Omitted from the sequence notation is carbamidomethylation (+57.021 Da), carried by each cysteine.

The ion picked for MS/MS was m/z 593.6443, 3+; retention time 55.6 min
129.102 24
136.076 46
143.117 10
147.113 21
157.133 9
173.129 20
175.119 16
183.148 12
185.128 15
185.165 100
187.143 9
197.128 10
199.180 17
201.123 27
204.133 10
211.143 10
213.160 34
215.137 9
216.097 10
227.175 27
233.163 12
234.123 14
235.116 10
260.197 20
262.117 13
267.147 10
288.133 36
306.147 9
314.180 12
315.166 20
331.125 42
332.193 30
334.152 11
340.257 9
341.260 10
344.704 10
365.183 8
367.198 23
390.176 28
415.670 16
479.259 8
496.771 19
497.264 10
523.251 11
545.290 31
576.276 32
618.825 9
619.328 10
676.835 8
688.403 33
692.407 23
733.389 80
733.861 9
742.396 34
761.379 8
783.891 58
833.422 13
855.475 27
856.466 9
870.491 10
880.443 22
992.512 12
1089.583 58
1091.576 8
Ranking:
- IVTNDFPHYFAVISR (prob. 99%)
Chemical formula: C84H123N21O22; Cleavages seen: 8 of 14; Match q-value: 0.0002; Protein's organism: Psylliodes chrysocephalus; Order taken from the database: T3-D5, F10-S14
What each peak is: 185.165: a2, 783.891: y13^2, 1089.583: y9, 136.076: Y immonium, 331.125: internal TND, 213.160: b2, 545.290: y9^2, 855.475: y7, 692.407: y6, 315.166: internal VTN, 496.771: y8^2, 175.119: y1, 833.422: y14^2, 992.512: y8, 619.328: y10^2 isotope, 618.825: y10^2

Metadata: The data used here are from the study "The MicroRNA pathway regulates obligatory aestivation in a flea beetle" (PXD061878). The biological source of the sample is Psylliodes chrysocephalus. Conditions of this sample: material: whole body, adult females (pool of 4). Digestion protease: trypsin. Acquisition: HCD on Q Exactive.